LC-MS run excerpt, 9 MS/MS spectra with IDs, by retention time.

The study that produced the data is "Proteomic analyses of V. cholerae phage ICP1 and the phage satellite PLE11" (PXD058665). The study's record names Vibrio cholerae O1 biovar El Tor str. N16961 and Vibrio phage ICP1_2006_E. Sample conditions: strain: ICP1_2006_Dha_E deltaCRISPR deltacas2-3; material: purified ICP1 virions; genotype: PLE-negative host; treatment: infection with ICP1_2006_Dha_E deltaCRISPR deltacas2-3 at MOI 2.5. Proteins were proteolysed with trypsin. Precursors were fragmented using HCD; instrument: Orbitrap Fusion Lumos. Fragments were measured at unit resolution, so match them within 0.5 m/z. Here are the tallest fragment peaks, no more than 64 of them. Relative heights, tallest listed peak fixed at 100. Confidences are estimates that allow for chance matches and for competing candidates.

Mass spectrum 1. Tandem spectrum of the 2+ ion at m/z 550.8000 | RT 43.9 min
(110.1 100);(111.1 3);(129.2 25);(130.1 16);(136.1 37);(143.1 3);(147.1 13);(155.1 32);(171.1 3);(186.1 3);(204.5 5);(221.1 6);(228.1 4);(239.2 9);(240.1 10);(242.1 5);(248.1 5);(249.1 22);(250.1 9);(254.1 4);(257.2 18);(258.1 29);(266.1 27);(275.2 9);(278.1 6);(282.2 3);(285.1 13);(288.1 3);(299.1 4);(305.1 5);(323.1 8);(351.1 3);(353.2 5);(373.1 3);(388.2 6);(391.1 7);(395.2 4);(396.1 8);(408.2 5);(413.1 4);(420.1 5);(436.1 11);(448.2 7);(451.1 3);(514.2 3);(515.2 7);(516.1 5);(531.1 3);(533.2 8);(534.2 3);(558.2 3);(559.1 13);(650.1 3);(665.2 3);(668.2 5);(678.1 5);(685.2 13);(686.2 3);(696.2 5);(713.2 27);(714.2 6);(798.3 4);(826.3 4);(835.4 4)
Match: HQGINYLQK, 99%
PTMs: none
Calculated monoisotopic mass: 1099.5774 Da
Intensity explained: 41%
Interpreted peaks: 136.1 Imm-Y, 258.1 y2-NH3, 713.2 b6, 266.1 b2, 129.2 y1-H2O, 249.1 b2-NH3, 257.2 y2-H2O, 147.1 y1, 436.1 b4, 275.2 y2, 323.1 b3, 533.2 b5-NH3, 714.2 b6+i, 388.2 y3, 408.2 a4, 248.1 b2-H2O, 305.1 b3-H2O, 534.2 b5-NH3+i

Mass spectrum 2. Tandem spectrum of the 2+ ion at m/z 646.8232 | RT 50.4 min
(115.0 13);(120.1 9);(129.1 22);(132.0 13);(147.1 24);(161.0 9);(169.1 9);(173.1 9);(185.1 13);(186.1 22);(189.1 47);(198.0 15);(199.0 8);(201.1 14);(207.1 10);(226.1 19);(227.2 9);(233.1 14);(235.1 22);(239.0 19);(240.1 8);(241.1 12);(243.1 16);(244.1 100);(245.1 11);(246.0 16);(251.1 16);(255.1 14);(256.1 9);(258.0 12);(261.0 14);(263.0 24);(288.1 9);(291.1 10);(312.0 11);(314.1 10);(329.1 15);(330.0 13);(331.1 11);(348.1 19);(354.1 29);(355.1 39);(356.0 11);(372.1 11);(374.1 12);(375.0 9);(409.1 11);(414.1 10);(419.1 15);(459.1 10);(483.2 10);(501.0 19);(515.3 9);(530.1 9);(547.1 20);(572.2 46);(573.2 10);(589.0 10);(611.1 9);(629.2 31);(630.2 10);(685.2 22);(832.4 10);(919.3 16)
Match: MGGQSFIAEQPK, 99%
PTMs: none
Calculated monoisotopic mass: 1291.6231 Da
Intensity explained: 44%
Interpreted peaks: 244.1 y2, 189.1 b2, 572.2 y5, 355.1 y3-NH3, 354.1 y3-H2O, 147.1 y1, 129.1 y1-H2O, 685.2 y6, 226.1 y2-H2O, 501.0 y4, 246.0 b3, 919.3 y8, 374.1 b4, 372.1 y3, 832.4 y7, 483.2 y4-H2O, 573.2 y5+i, 161.0 a2, 120.1 Imm-F

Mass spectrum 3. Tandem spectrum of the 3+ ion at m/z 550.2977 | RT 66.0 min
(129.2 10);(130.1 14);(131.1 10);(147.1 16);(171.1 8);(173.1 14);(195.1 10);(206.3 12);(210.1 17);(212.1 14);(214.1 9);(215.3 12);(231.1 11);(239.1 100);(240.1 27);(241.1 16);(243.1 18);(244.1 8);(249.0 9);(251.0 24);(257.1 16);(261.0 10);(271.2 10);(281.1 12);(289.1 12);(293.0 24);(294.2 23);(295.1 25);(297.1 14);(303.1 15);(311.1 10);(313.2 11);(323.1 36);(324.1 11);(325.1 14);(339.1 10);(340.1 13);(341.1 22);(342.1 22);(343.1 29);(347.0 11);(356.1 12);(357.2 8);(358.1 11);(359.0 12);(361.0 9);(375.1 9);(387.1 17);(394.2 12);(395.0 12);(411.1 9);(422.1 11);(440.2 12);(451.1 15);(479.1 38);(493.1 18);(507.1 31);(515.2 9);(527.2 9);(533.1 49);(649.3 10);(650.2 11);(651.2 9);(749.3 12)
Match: QQTVSTQQVNQLFK, 90%
PTMs: none
Calculated monoisotopic mass: 1647.8580 Da
Intensity explained: 18%
Interpreted peaks: 239.1 b2-H2O, 323.1 b6(2+), 257.1 b2, 147.1 y1, 358.1 b3, 649.3 y5

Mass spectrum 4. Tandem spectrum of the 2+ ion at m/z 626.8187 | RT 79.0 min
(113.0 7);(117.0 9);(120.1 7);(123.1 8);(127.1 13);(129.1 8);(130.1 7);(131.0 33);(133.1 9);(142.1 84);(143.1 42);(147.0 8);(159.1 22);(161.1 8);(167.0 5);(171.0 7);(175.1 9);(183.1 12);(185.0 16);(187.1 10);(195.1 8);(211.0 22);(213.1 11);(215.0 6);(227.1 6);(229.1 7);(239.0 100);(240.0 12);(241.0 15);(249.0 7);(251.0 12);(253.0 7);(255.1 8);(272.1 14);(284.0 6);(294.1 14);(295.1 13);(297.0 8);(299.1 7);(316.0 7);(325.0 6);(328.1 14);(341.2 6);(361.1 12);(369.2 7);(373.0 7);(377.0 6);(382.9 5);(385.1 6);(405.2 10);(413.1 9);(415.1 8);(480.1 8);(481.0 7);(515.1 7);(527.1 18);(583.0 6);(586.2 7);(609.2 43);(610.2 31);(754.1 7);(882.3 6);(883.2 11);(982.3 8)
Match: SALVESWGEFK, 90%
PTMs: none
Calculated monoisotopic mass: 1251.6136 Da
Intensity explained: 12%
Interpreted peaks: 131.0 a2, 294.1 y2, 272.1 b3, 405.2 y3-H2O, 129.1 y1-H2O, 147.0 y1, 480.1 y4, 120.1 Imm-F, 882.3 y7

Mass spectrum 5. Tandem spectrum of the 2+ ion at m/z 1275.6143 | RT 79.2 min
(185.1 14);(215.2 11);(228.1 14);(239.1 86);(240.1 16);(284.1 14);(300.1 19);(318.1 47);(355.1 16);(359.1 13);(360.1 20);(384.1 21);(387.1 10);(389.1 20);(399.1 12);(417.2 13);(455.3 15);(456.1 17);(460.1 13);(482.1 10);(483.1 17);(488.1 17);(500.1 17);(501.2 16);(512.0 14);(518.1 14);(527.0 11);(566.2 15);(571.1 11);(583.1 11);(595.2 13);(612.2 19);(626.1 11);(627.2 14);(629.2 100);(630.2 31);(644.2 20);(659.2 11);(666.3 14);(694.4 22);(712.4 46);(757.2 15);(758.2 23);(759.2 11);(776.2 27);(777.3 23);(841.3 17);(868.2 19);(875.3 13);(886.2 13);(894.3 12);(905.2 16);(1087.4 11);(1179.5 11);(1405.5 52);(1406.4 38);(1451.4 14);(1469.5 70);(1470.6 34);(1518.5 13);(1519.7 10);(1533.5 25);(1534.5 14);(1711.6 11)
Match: TTDVTGSIELPEGVEM[Oxidation]VM[Oxidation]PGDNVK, 90%
PTMs: oxidation on M16 and oxidation on M18
Calculated monoisotopic mass: 2549.1877 Da
Intensity explained: 33%
Interpreted peaks: 629.2 y6, 318.1 b3, 630.2 y6+i, 776.2 y7, 1533.5 y14, 644.2 b7-H2O, 360.1 y3, 389.1 a4, 612.2 y6-NH3, 300.1 b3-H2O, 500.1 b5-H2O, 185.1 b2-H2O, 1534.5 y14+i, 518.1 b5, 228.1 y2-H2O, 417.2 b4, 875.3 y8, 399.1 b4-H2O

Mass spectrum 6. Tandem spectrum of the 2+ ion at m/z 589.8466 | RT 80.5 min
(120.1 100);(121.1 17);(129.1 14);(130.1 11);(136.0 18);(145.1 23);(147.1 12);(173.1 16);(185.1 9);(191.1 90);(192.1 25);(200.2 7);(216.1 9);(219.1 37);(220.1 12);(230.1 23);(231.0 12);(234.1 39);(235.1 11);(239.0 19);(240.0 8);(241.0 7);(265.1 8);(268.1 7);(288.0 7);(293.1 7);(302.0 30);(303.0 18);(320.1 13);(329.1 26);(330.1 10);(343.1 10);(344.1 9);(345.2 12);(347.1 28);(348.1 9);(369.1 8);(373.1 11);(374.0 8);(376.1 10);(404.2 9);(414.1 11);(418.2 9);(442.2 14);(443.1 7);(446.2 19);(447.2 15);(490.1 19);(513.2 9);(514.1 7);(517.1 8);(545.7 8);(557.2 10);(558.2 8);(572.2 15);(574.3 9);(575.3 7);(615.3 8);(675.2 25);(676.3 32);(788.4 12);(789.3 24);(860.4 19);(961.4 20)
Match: AFTALTQVLSK, 99%
PTMs: none
Calculated monoisotopic mass: 1177.6707 Da
Intensity explained: 43%
Interpreted peaks: 120.1 Imm-F, 191.1 a2, 234.1 y2, 219.1 b2, 302.0 b3-H2O, 347.1 y3, 329.1 y3-H2O or y6-H2O(2+), 675.2 y6, 446.2 y4, 320.1 b3, 147.1 y1, 788.4 y7, 373.1 b4-H2O, 216.1 y2-H2O, 574.3 y5

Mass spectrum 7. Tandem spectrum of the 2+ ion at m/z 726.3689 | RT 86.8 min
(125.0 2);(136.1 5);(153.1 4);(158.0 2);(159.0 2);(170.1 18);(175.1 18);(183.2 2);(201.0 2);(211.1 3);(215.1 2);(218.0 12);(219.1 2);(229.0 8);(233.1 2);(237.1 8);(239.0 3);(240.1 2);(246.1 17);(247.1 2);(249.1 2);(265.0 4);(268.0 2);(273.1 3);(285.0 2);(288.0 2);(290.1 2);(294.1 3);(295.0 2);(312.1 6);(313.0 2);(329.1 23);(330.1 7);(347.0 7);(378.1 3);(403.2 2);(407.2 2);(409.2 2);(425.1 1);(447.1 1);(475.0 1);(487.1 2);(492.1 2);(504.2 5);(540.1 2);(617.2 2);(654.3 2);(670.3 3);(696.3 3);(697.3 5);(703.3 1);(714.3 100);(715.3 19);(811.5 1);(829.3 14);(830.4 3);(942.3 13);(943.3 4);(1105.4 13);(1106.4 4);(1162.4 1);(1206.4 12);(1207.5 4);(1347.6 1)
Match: NMTYIDPLTLDR, 99%
PTMs: none
Calculated monoisotopic mass: 1450.7126 Da
Intensity explained: 73%
Interpreted peaks: 714.3 y6, 329.1 b3-H2O, 715.3 y6+i, 175.1 y1, 246.1 b2, 829.3 y7, 1105.4 y9, 942.3 y8, 218.0 a2, 1206.4 y10, 229.0 b2-NH3, 347.0 b3, 136.1 Imm-Y, 697.3 y6-NH3, 504.2 y4, 1207.5 y10+i, 1106.4 y9+i, 943.3 y8+i, 830.4 y7+i, 696.3 y6-H2O, 273.1 y2-NH3, 492.1 b4-H2O, 403.2 y3, 290.1 y2, 617.2 y5

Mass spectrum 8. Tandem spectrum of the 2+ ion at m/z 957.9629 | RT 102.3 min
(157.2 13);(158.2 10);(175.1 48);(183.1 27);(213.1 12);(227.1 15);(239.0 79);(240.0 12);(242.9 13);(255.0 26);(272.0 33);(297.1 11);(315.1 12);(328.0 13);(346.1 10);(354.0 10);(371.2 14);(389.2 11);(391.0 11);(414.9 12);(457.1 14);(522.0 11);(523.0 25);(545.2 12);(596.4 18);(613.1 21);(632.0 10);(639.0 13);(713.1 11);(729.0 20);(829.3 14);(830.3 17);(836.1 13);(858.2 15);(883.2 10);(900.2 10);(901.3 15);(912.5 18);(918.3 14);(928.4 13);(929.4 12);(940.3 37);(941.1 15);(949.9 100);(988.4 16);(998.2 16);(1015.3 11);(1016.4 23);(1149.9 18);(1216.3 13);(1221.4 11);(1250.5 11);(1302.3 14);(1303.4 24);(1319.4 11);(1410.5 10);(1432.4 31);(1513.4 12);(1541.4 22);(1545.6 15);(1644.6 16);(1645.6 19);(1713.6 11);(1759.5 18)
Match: RDVIESEVSYAC[Carbamidomethyl]MVTR, 90%
PTMs: carbamidomethylation on C12
Calculated monoisotopic mass: 1913.8975 Da
Intensity explained: 28%
Interpreted peaks: 949.9 parent-NH3(2+), 175.1 y1, 272.0 b2, 255.0 b2-NH3, 613.1 b5, 998.2 b9-NH3, 371.2 b3, 829.3 b7, 1302.3 y11, 928.4 b8, 1015.3 b9, 900.2 y7, 354.0 b3-NH3

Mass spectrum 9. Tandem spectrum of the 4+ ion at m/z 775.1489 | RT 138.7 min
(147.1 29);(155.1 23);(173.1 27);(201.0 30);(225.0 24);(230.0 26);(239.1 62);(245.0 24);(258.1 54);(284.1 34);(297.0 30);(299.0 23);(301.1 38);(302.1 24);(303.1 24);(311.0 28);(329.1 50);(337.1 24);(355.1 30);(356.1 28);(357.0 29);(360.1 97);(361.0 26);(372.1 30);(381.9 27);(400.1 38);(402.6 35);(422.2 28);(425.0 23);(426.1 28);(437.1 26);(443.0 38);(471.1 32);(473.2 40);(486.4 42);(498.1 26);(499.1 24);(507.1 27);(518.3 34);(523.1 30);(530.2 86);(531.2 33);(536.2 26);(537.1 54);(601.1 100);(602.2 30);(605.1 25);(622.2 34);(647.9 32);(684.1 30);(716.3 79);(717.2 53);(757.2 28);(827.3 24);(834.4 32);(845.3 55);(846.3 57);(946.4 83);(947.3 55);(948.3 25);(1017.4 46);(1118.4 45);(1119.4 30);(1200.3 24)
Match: GAEAAANDFEALANVHSLVVTATEDAGLGGVK, 99%
PTMs: none
Calculated monoisotopic mass: 3096.5364 Da
Intensity explained: 48%
Interpreted peaks: 601.1 y7, 360.1 y4, 530.2 y6, 946.4 y10, 716.3 y8, 947.3 y10+i, 845.3 y9, 258.1 b3, 329.1 b4, 1017.4 y11, 1118.4 y12, 473.2 y5, 400.1 b5, 301.1 y7(2+) or a4, 531.2 y6+i, 471.1 b6, 1119.4 y12+i, 602.2 y7+i, 147.1 y1, 311.0 b4-H2O, 361.0 y4+i, 230.0 a3, 827.3 y9-H2O or y17(2+), 303.1 y3